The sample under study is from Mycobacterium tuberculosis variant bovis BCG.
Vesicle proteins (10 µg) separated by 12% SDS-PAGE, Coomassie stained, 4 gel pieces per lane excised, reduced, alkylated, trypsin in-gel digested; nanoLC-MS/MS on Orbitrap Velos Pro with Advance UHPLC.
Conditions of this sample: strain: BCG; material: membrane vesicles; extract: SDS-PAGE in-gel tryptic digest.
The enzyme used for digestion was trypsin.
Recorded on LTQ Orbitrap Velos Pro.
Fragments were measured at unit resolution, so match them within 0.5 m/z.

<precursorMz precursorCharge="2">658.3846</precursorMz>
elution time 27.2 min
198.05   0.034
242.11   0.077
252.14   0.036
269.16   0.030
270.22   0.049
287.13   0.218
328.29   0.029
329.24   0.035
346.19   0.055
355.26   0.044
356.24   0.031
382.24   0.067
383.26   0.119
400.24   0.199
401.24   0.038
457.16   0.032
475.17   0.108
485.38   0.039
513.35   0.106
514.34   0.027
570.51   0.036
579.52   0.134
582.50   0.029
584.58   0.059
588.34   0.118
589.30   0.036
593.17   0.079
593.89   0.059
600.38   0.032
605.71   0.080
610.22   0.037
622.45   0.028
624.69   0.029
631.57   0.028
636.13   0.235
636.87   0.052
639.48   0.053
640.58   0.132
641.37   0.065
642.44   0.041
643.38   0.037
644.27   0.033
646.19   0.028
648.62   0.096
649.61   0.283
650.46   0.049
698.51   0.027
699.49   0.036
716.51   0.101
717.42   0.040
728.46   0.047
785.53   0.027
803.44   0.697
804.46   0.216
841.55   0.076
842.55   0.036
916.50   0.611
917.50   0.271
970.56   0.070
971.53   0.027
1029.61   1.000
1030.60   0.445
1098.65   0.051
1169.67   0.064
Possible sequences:
* [Carbamidomethyl]-TKLLSQLEQAK (prob. 0.80)
* something unlisted (prob. 0.20)
Observed mass: 1314.755 Da
Annotated peaks: 346.19 [y3+], 475.17 [y4+], 588.34 [y5+], 716.51 [y6+], 803.44 [y7+], 916.50 [y8+], 1029.61 [y9+], 579.52 [y10++], 287.13 [b2+], 400.24 [b3+], 513.35 [b4+], 600.38 [b5+], 728.46 [b6+], 841.55 [b7+], 970.56 [b8+], 1098.65 [b9+], 1169.67 [b10+], 328.29 [y3-H2O+], 329.24 [y3-NH3+], 457.16 [y4-H2O+], 269.16 [b2-H2O+], 270.22 [b2-NH3+], 382.24 [b3-H2O+], 383.26 [b3-NH3+], 485.38 [a4+], 649.61 [prec-H2O++], 401.24 [b3+ 13C], 514.34 [b4+ 13C], 589.30 [y5+ 13C], 717.42 [y6+ 13C], 804.46 [y7+ 13C], 842.55 [b7+ 13C], 917.50 [y8+ 13C], 971.53 [b8+ 13C], 1030.60 [y9+ 13C]